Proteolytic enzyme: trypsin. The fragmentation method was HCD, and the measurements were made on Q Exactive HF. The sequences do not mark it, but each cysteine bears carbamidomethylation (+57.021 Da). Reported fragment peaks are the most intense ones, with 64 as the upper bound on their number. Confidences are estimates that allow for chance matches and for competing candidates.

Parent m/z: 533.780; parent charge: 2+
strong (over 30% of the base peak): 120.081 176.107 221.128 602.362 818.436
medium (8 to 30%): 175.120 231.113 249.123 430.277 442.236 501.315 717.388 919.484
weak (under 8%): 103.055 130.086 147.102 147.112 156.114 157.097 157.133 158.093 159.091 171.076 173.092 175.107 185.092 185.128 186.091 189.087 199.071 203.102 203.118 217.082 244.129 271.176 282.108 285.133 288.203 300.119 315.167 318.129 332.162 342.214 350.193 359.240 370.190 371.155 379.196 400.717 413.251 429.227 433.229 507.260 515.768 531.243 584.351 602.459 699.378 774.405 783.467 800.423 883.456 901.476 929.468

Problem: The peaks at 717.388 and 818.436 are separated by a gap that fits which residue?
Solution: Gap of 101.048 observed, consistent with residue mass 101.048 for threonine (T).

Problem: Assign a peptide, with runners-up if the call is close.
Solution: FTTDTAAALR (secure, 99%)

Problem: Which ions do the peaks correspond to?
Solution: 120.081 -> imm F; 157.133 -> AL-CO internal; 158.093 -> y1-NH3; 173.092 -> TA internal; 175.107 -> TT-CO internal; 175.120 -> y1; 185.092 -> TT-H2O internal; 185.128 -> AL internal; 189.087 -> TD-CO internal; 199.071 -> TD-H2O internal; 203.102 -> TT internal; 217.082 -> TD internal; 221.128 -> a2; 231.113 -> b2-H2O; 244.129 -> TAA internal; 249.123 -> b2; 271.176 -> y2-NH3; 288.203 -> y2; 300.119 -> TTD-H2O internal; 315.167 -> TAAA internal; 318.129 -> TTD internal; 332.162 -> b3-H2O; 342.214 -> y3-NH3; 350.193 -> y7-H2O^2+; 359.240 -> y3; 400.717 -> y8-H2O^2+; 413.251 -> y4-NH3; 430.277 -> y4; 501.315 -> y5; 584.351 -> y6-H2O; 602.362 -> y6; 699.378 -> y7-H2O; 717.388 -> y7; 800.423 -> y8-H2O; 818.436 -> y8; 901.476 -> y9-H2O; 919.484 -> y9

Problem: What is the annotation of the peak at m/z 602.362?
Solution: What appears at m/z 602.362 is y6, namely the last 6 residues (TAAALR), charge 1+.

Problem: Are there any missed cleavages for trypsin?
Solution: Count: 0.

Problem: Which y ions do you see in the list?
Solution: y1, y2, y3, y4, y5, y6, y7, y8 and y9.

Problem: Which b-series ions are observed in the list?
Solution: b2.